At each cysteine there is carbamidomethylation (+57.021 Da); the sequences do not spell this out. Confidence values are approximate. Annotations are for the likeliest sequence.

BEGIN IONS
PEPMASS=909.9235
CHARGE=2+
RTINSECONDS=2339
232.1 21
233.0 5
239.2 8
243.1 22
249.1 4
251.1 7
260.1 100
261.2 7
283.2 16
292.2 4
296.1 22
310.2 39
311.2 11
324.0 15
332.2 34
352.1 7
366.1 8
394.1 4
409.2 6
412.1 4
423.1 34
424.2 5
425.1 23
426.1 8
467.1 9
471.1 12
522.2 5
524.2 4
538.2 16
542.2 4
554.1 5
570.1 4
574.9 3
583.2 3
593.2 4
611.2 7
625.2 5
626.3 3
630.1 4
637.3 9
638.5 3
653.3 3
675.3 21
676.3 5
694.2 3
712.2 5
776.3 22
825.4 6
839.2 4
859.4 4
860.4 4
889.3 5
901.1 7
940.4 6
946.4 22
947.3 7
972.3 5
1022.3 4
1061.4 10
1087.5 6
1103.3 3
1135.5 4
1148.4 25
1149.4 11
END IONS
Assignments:
232.1,a2
260.1,b2
292.2,y2-H2O
310.2,y2
423.1,b3
424.2,b3 isotope
425.1,y3
426.1,y3 isotope
538.2,y4
542.2,a4
570.1,b4
574.9,y10²⁺
653.3,b5-H2O
675.3,y5
676.3,y5 isotope
776.3,y6
889.3,y7
946.4,y8
947.3,y8 isotope
1061.4,y9
1148.4,y10
1149.4,y10 isotope
Best hit: VCYFTSN[+0.9840]GITHIDYK (0.98)
Molecular formula: C82H119N19O26S
Theoretical neutral mass: 1817.8294 Da
Error: +1.7 ppm
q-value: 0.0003
Protein match: Small ribosomal subunit protein bS18 (rpsR, P21475)
Location: 15-29
Species: Bacillus subtilis

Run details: Sample species: Bacillus subtilis subsp. subtilis NCIB 3610 = ATCC 6051 = DSM 10. Sample details: strain: NCIB 3610; material: pellicle biofilm cells; time: 28 h. Digest: trypsin. Fragmentation: HCD. Fragments were measured at unit resolution, so match them within 0.5 m/z.